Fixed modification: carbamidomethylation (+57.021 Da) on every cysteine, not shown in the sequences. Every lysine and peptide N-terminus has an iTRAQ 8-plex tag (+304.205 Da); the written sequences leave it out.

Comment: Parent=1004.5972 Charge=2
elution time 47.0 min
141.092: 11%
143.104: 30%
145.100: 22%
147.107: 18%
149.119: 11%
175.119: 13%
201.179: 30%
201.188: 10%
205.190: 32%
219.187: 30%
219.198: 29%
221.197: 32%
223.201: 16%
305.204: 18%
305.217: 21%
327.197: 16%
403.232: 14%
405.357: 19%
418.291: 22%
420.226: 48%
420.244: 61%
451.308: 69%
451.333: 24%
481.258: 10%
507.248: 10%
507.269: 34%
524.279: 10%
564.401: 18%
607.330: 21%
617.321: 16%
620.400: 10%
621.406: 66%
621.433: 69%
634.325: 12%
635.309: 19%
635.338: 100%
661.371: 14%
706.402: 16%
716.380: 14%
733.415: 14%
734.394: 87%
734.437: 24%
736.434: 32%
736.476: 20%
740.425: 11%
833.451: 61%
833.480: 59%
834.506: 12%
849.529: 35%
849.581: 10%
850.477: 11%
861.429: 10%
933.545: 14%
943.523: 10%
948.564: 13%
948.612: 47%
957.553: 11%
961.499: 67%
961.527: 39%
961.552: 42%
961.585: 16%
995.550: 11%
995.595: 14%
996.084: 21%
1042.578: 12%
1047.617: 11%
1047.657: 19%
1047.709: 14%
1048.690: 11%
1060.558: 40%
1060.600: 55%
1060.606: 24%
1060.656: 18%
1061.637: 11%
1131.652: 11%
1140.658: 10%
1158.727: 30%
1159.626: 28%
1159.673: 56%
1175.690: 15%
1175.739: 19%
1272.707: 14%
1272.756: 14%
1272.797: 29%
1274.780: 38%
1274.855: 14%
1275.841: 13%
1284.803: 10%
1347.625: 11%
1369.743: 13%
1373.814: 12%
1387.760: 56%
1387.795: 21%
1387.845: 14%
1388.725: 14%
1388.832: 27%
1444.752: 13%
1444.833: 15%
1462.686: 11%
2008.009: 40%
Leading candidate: DSQVVQVVLDGLK
Match probability: 99%
Modifications: only the fixed ones | Molecular formula: C75[13C]14H154N22[15N]2O27 | Theoretical neutral mass: 2007.1826 Da | Share of listed intensity explained: 39% | Cleavages seen: 11 of 12 | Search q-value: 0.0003 | Source protein: Importin subunit alpha (KPNA3, A0ABI7YXS0) | Residues: 424-436 | Observed mass: 2007.180 Da | Stretches of unproven order: L12-K13
Interpreted peaks: 635.338 (b3), 734.394 (b4), 621.433 (y3), 420.244 (b1), 833.480 (b5), 1159.673 (b8), 1387.760 (b10), 1060.600 (b7), 948.612 (y6), 961.527 (b6), 1274.780 (y9), 849.529 (y5), 507.269 (b2), 1158.727 (y8-NH3), 996.084 (prec-NH3++), 305.217 (cleaved tag), 607.330 (a3), 1047.657 (y7), 1175.739 (y8), 564.401 (y2), 617.321 (b3-H2O), 716.380 (b4-H2O), 995.595 (prec-H2O++), 1272.756 (b9), 1369.743 (b10-H2O), 1042.578 (b7-H2O), 943.523 (b6-H2O)

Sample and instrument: Source organism: Felis catus. Recorded for this sample: time: 7 days post-infection. Digestion protease: trypsin. Note that the instrument was TripleTOF 5600.